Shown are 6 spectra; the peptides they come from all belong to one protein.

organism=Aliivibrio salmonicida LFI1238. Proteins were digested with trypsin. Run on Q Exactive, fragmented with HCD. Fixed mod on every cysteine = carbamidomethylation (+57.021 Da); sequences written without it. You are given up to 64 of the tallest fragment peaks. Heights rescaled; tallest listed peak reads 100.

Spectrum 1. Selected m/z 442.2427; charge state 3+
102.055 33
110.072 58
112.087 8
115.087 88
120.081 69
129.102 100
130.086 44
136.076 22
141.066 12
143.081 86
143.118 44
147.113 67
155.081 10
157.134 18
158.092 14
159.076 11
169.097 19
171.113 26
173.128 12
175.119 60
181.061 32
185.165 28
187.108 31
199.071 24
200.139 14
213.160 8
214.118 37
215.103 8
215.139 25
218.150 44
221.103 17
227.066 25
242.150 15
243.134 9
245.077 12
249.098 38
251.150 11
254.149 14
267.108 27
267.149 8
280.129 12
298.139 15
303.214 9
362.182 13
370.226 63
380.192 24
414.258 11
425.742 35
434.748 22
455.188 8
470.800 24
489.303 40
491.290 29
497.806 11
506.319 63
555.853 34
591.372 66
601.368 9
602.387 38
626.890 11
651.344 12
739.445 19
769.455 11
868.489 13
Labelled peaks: 147.113 y1 +K | 218.150 y2 +A | 489.303 y5 +GTI | 602.387 y6 +L | 739.445 y7 +H | 370.226 y7(2+) | 868.489 y8 +E | 434.748 y8(2+) | 491.290 y9(2+) +I | 245.077 b2 +ED | 129.102 y1-18 | 130.086 y1-17 | 200.139 y2-18 | 425.742 y8-18(2+) | 227.066 b2-18 | 102.055 a1 | 362.182 internal IEH-18 | 380.192 internal IEH | 110.072 Imm-H
Candidate: EDVIEHLGTIAK, high, 99%

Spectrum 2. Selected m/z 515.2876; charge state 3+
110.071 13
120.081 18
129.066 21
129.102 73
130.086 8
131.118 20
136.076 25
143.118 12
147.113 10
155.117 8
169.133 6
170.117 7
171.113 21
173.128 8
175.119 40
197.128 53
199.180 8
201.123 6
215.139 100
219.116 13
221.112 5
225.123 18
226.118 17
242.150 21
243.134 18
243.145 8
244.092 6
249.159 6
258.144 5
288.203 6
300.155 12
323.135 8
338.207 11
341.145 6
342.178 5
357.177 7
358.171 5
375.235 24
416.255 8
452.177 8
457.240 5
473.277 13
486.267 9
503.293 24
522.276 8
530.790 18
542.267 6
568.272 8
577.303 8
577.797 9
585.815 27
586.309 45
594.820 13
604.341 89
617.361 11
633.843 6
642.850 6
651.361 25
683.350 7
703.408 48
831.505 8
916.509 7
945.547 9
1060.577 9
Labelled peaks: 175.119 y1 +R | 288.203 y2 +L | 375.235 y3 +S | 503.293 y4 +Q | 604.341 y5 +T | 703.408 y6 +V | 831.505 y7 +K | 416.255 y7(2+) | 945.547 y8 +N | 473.277 y8(2+) | 1060.577 y9 +D | 530.790 y9(2+) | 594.820 y10(2+) +Q | 651.361 y11(2+) +L | 243.134 b2 +EI | 486.267 y4-17 | 243.145 y4-18(2+) | 522.276 y9-17(2+) | 585.815 y10-18(2+) | 586.309 y10-17(2+) | 642.850 y11-17(2+) | 225.123 b2-18 | 338.207 b3-18 | 215.139 a2 | 173.128 internal VT-28 | 201.123 internal VT | 242.150 internal LQ | 244.092 internal QD | 357.177 internal LQD | 358.171 internal DNK | 457.240 internal DNKV
Candidate: EILQDNKVTQSLR, high, 99%

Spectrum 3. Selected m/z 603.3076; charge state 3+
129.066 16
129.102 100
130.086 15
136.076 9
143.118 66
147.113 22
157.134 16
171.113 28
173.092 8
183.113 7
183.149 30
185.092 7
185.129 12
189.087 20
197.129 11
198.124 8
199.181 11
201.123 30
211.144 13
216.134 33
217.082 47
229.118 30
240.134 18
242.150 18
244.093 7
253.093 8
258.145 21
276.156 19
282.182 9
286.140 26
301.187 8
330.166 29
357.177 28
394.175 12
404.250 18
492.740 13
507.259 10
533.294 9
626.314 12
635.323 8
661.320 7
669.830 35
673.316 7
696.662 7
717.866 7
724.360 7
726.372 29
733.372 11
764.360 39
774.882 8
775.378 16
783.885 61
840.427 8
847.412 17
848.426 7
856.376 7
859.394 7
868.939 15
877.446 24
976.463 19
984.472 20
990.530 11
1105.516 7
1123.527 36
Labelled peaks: 147.113 y1 +K | 276.156 y2 +E | 404.250 y3 +K | 533.294 y4 +E | 733.372 y6 +EA | 847.412 y7 +N | 976.463 y8 +E | 1123.527 y9 +F | 626.314 y10(2+) +K | 669.830 y11(2+) +S | 726.372 y12(2+) +L | 783.885 y13(2+) +D | 840.427 y14(2+) +L | 868.939 y15(2+) +G | 129.066 b2 +AG | 242.150 b3 +L | 357.177 b4 +D | 129.102 y1-18 | 130.086 y1-17 | 258.145 y2-18 | 1105.516 y9-18 | 661.320 y11-17(2+) | 717.866 y12-17(2+) | 774.882 y13-18(2+) | 775.378 y13-17(2+) | 286.140 internal GLD
Candidate: AGLDLSKFENEAEKEK, high, 99%
Apparently also in the isolation window: SELIEQLCSK (2+), giving 217.082 b2 | 330.166 b3 | 394.175 y3 | 507.259 y4 | 764.360 y6 | 877.446 y7 | 990.530 y8

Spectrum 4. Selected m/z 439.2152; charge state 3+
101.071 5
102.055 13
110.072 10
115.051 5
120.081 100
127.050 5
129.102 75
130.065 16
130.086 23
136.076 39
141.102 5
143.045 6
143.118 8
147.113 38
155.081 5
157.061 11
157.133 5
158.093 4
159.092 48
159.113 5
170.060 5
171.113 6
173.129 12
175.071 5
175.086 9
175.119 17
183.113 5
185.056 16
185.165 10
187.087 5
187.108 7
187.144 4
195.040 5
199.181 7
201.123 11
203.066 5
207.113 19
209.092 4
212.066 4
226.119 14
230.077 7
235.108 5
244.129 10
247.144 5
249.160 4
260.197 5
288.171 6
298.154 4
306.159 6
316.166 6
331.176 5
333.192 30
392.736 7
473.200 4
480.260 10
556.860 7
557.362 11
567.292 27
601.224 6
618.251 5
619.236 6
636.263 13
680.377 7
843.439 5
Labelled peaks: 147.113 y1 +K | 333.192 y2 +W | 480.260 y3 +F | 567.292 y4 +S | 680.377 y5 +L | 843.439 y6 +Y | 230.077 b2 +DN | 473.200 b4 +DK | 636.263 b5 +Y | 129.102 y1-18 | 130.086 y1-17 | 316.166 y2-17 | 212.066 b2-18 | 618.251 b5-18 | 619.236 b5-17 | 173.129 internal LS-28 | 183.113 internal LS-18 | 201.123 internal LS | 207.113 internal SF-28 | 235.108 internal SF | 244.129 internal DK | 120.081 Imm-F | 136.076 Imm-Y | 159.092 Imm-W
Candidate: DNDKYLSFWK, high, 99%

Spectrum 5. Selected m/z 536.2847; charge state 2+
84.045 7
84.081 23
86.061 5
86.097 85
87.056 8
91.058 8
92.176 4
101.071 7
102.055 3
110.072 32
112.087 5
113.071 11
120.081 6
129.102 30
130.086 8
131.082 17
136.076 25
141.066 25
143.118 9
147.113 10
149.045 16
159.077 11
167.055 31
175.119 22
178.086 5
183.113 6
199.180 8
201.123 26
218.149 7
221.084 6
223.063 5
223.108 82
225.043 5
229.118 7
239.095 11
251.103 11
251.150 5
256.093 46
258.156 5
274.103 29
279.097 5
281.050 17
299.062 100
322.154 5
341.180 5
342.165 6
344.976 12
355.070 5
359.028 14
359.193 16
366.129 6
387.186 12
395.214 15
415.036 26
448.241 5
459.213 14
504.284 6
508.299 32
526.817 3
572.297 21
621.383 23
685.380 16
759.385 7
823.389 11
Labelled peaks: 175.119 y1 +R | 322.154 y2 +M(+15.99) | 459.213 y3 +H | 572.297 y4 +L | 685.380 y5 +I | 159.077 b2 +GT | 274.103 b3 +D | 387.186 b4 +I | 258.156 y2-64 | 395.214 y3-64 | 508.299 y4-64 | 621.383 y5-64 | 448.241 y7-18(2+) | 141.066 b2-18 | 256.093 b3-18 | 131.082 a2 | 359.193 a4 | 504.284 prec-64(2+) | 86.097 Imm-L/I | 110.072 Imm-H | 112.087 Imm-R-17
Candidate: GTDIILHM(+15.99)R, high, 99%

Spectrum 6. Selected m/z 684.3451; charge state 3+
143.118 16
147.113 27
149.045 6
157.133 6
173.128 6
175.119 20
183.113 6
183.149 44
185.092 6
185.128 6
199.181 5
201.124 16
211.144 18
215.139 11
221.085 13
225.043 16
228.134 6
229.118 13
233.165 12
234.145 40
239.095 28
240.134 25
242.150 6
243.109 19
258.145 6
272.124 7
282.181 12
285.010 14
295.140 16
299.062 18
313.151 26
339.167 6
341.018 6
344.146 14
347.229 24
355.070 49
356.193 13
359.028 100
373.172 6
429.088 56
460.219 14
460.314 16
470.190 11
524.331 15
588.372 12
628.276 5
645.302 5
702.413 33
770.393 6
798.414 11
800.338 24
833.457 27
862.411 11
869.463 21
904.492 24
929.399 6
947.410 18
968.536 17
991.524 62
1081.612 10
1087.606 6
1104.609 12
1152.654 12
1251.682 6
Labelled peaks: 147.113 y1 +K | 234.145 y2 +S | 347.229 y3 +L | 460.314 y4 +L | 588.372 y5 +Q | 702.413 y6 +N | 833.457 y7 +M | 904.492 y8 +A | 991.524 y9 +S | 1104.609 y10 +L | 1251.682 y11 +F | 258.145 b3 +GSL | 373.172 b4 +D | 800.338 b8 | 947.410 b9 +F | 240.134 b3-18 | 470.190 b5-18 | 929.399 b9-18 | 295.140 internal PSQ-18 | 313.151 internal PSQ | 344.146 internal LDD | 356.193 internal NQL | 460.219 internal PSQF
Candidate: GSLDDPSQFLSAMNQLLSK, high, 99%

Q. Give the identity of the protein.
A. Chaperone protein HtpG (htpG, B6EHJ9).

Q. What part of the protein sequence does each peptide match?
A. EDVIEHLGTIAK (93-104), GTDIILHMR (178-186), EILQDNKVTQSLR (344-356), DNDKYLSFWK (374-383), AGLDLSKFENEAEKEK (493-508), GSLDDPSQFLSAMNQLLSK (614-632).

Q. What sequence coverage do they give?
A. They account for 79 of the protein's 632 residues (12%).